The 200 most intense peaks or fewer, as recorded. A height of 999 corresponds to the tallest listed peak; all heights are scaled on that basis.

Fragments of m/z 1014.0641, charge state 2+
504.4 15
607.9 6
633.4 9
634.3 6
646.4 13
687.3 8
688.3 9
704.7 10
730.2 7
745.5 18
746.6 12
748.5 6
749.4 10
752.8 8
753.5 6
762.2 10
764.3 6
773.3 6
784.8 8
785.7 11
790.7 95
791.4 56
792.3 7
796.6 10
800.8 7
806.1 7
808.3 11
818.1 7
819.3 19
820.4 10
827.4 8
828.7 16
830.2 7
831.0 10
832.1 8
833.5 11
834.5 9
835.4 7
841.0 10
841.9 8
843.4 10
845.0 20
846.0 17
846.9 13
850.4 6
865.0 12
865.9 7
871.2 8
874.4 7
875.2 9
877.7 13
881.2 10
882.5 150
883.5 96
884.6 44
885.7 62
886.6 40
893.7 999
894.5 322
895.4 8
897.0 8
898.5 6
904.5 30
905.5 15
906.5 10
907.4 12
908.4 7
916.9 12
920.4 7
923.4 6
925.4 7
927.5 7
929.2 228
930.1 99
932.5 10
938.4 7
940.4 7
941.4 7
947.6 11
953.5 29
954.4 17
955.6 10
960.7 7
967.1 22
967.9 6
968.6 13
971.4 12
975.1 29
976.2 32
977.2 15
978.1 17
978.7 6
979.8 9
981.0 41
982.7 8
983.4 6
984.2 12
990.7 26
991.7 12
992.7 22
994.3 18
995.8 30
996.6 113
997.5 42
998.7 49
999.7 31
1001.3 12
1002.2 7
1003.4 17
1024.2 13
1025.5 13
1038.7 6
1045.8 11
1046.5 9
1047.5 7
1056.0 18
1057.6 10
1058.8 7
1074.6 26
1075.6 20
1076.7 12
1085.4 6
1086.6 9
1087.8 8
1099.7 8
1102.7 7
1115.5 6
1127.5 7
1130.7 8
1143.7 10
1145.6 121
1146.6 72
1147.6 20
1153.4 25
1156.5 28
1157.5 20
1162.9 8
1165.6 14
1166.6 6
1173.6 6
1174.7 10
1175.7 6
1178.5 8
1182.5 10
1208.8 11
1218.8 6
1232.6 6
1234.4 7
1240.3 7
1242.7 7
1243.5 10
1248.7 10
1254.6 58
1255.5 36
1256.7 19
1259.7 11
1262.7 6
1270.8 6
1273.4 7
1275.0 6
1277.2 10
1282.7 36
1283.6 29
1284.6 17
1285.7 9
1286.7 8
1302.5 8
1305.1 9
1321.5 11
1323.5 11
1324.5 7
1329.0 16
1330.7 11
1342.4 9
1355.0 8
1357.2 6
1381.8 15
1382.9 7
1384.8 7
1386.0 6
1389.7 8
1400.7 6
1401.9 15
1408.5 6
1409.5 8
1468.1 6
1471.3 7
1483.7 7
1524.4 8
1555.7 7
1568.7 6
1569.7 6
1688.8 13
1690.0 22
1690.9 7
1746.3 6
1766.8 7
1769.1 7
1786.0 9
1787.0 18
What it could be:
1. AVAPPPLVEEAAPPTNVLNK | confident
Chemical formula: C92H151N23O28
Calculated mass: 2026.1099 Da
Precursor mass error: +1.9 ppm
Matched intensity: 40%
Cleavages seen: 7 of 19
Protein match: dihydroxy-acid dehydratase (KP509_23G020100, A0A8T2RYC4)
Position in protein: 33-52
Taxon: Ceratopteris richardii
Neutral mass: 2026.114 Da
Termini: one end was not made by the enzyme
Matched peaks: 845.0 (y16++) | 882.5 (y8) | 883.5 (y8 iso1) | 893.7 (y17++) | 929.2 (y18++) | 953.5 (y9) | 954.4 (y9 iso1) | 1074.6 (b11) | 1075.6 (b11 iso1) | 1145.6 (b12) | 1146.6 (b12 iso1) | 1153.4 (y11) | 1282.7 (y12) | 1283.6 (y12 iso1)

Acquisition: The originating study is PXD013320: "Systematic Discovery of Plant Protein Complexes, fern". The specimen is from Ceratopteris richardii. Sample conditions: run type: fraction series; material: frond extract; extract: native extract, size exclusion chromatography. The digest was prepared with trypsin. The instrument in this experiment was Orbitrap Fusion. Fragments were measured at unit resolution, so match them within 0.5 m/z.